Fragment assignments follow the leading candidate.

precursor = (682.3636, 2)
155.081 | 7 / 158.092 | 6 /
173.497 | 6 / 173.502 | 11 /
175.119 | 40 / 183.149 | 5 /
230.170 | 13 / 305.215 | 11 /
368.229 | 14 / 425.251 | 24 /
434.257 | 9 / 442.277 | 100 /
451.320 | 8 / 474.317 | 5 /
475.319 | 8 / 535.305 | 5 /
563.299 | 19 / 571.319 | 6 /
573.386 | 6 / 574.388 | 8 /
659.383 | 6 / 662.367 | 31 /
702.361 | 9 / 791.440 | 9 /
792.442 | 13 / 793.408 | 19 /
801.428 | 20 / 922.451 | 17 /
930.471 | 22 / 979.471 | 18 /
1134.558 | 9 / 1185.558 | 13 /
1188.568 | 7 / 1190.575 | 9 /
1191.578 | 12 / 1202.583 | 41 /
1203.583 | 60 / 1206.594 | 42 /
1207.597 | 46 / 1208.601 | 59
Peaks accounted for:
* 155.081 = int GP
* 158.092 = y1-NH3
* 175.119 = y1
* 305.215 = tag ion
* 368.229 = y3-NH3
* 425.251 = y4-NH3
* 434.257 = b1
* 442.277 = y4
* 535.305 = a2
* 563.299 = b2
* 571.319 = y5
* 662.367 = b3
* 702.361 = y6
* 793.408 = b4
* 801.428 = y7
* 922.451 = b5
* 930.471 = y8
* 979.471 = b6
Interpretation: [TMTpro]-EEVMEGPLR - confident, 99%
Modified residues: a TMTpro tag on the N-terminus; Monoisotopic mass: 1362.7138 Da; Mass error: -0.8 ppm; Bond coverage: 7 of 8; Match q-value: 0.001; Protein match: Intercellular adhesion molecule 5 (Icam5, D4A435); Protein positions: 532-540; Neutral mass: 1362.713 Da; Order not shown by the fragments: P7-L8

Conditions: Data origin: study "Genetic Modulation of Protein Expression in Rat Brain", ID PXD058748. Sample: Rattus norvegicus. Conditions of this sample: material: whole brain. Enzyme used for proteolysis: trypsin. The instrument was Orbitrap Fusion, and the fragmentation method was HCD.